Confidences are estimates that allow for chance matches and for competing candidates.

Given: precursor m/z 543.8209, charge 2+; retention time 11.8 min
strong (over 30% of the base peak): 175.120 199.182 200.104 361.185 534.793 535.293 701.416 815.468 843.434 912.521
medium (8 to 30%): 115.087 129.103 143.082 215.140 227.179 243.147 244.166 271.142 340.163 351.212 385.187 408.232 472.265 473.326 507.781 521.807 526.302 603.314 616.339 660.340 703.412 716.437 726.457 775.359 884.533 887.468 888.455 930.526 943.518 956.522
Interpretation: LLTRIEGER (95%)
Calculated monoisotopic mass: 1085.6193 Da; Precursor mass error: +7.3 ppm; Intensity explained: 32%; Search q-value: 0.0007; Taxon: Acididesulfobacillus acetoxydans; Observed mass: 1085.627 Da
Matched peaks: y1 175.120, a2 199.182, b2 227.179, y3 361.185, y5 603.314, b6 726.457, y7-NH3 843.434, b8 912.521, y8-NH3 956.522

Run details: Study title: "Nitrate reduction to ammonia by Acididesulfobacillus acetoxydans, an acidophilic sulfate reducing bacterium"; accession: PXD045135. Sample: Acididesulfobacillus acetoxydans. The sample: strain: DSM 29876; material: cells; medium: anoxic basal medium with glycerol and yeast extract; time: mid-exponential phase; treatment: sulfate as electron acceptor (20 mM sulfate). Protein cleavage by trypsin. Instrument: Orbitrap Exploris 480, HCD.